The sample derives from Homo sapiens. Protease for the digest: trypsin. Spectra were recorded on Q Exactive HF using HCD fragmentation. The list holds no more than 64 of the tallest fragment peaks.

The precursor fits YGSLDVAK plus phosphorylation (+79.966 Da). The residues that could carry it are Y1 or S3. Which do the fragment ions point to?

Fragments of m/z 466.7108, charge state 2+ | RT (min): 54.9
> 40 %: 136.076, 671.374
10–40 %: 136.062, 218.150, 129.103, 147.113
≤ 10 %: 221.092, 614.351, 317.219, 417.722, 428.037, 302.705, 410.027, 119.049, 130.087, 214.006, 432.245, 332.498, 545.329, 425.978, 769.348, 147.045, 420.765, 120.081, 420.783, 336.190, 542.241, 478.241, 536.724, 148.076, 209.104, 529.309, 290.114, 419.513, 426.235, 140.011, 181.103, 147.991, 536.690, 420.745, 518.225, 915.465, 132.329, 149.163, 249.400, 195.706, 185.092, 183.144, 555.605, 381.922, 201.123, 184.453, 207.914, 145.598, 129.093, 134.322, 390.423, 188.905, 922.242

The site is S3, that is, YGS(ph)LDVAK. Ion evidence (b(2)+ at 221.092 and y(7)+ at 769.348) fits S3, not Y1.

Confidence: 0.99
Ion assignments:
  129.103 y(1)-H2O+
  130.087 y(1)-NH3+
  136.076 Y immonium
  147.113 y(1)+
  201.123 y(2)-NH3+
  218.150 y(2)+
  221.092 b(2)+
  290.114 b(3)-H3PO4+
  317.219 y(3)+
  336.190 y(7)-H3PO4++
  417.722 parent-H3PO4++
  432.245 y(4)+
  518.225 b(5)-H3PO4+
  545.329 y(5)+
  614.351 y(6)-H3PO4+
  671.374 y(7)-H3PO4+
  769.348 y(7)+